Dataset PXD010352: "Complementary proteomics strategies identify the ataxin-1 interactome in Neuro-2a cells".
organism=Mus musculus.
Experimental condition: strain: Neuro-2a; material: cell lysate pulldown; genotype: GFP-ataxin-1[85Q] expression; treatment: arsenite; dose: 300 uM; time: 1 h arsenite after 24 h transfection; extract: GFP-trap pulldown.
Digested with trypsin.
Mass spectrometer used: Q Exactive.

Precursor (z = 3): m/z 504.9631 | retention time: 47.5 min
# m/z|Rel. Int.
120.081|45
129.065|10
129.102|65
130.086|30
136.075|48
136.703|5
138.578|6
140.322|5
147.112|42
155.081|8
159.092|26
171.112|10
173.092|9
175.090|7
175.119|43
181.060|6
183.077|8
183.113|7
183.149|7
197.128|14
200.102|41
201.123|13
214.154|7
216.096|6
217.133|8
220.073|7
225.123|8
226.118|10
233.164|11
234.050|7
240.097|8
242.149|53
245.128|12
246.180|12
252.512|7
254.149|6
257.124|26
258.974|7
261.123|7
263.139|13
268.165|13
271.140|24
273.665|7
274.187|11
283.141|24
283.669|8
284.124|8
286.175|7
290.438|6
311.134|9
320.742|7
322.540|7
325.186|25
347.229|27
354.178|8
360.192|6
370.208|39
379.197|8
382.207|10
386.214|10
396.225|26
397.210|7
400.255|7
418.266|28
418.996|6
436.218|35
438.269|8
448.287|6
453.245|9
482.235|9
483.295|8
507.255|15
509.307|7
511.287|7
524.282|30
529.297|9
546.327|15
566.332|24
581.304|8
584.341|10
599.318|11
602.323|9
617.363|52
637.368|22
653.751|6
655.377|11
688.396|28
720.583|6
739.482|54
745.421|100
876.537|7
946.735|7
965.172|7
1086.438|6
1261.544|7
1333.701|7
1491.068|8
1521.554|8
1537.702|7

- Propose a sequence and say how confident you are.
  IQQLTALGAAQATVK, probability 99%

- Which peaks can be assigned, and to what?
  y1-H2O = 129.102, y1-NH3 = 130.086, y1 = 147.112, int. GAA = 200.102, y4-NH3++ = 201.123, a2 = 214.154, b2-NH3 = 225.123, b2 = 242.149, y2 = 246.180, int. LTA-H2O = 268.165, int. AAQ = 271.140, y5++ = 273.665, int. LTA = 286.175, y3 = 347.229, b3 = 370.208, y4-H2O = 400.255, y4 = 418.266, b4 = 483.295, y5-NH3 = 529.297, y5 = 546.327, b5-H2O = 566.332, b5 = 584.341, y6 = 617.363, b6-H2O = 637.368, b6 = 655.377, y7 = 688.396, y8 = 745.421

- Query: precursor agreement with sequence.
  We calculate m/z 504.9630, so the error is +0.2 ppm.

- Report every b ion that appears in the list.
  b2, b3, b4, b5 and b6.

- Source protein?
  Prefoldin subunit 5 (Pfdn5, Q9WU28), residues 139 to 153.

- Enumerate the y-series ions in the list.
  y1, y2, y3, y4, y5, y6, y7 and y8.